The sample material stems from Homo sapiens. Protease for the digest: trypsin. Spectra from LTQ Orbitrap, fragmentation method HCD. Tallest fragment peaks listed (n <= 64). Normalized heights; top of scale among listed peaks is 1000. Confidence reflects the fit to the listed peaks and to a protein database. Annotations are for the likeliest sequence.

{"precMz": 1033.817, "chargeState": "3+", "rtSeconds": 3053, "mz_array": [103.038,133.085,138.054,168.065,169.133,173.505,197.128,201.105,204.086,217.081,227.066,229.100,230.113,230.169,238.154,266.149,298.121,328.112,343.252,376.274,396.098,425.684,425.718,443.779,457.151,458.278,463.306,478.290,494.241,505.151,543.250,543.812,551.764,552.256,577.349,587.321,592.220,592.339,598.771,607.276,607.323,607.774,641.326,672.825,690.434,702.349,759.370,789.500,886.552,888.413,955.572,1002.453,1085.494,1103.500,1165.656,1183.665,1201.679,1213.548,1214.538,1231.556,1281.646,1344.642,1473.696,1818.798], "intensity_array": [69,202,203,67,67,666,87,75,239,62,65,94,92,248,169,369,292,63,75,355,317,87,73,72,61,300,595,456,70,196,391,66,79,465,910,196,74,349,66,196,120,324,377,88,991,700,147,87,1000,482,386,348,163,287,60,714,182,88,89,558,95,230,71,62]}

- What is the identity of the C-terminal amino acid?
  Lysine, written K.

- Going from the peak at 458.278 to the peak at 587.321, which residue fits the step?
  The peaks are 129.043 apart, matching glutamate (E) with residue mass 129.043.

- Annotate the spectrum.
  376.27 y1 +K(tmt) | 463.31 y2 +S | 577.35 y3 +N | 690.43 y4 +L | 789.50 y5 +V | 886.55 y6 +P | 443.78 y6 2+ | 1281.65 y9 +PMS(ph) | 641.33 y9 2+ | 343.25 b1 +(tmt)-I | 458.28 b2 +D | 587.32 b3 +E | 702.35 b4 +D | 759.37 b5 +G | 888.41 b6 +E | 1002.45 b7 +N | 1103.50 b8 +T | 1231.56 b9 +Q | 1344.64 b10 +I | 1473.70 b11 +E | 1818.80 b14 +DTE | 955.57 y7-H3PO4 | 478.29 y7-H3PO4 2+ | 543.81 y8-H3PO4 2+ | 1183.67 y9-H3PO4 | 592.34 y9-H3PO4 2+ | 1085.49 b8-H2O | 1213.55 b9-H2O | 1214.54 b9-NH3 | 169.13 internal PV-CO | 197.13 internal PV | 201.11 internal PM-CO | 217.08 internal DT | 229.10 internal PM | 230.11 internal TQ | 396.10 internal PMS(ph) | 592.22 internal PMS(ph)PV | 230.17 whole tag

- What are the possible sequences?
  (tmt)-IDEDGENTQIEDTEPMS(ph)PVLNSK(tmt) (prob. 0.99)

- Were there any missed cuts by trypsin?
  No missed cleavages.

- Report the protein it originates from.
  TP53-binding protein 1 (TP53BP1, Q12888), residues 536 to 558.

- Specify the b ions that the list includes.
  b1, b2, b3, b4, b5, b6, b7, b8, b9, b10, b11 and b14.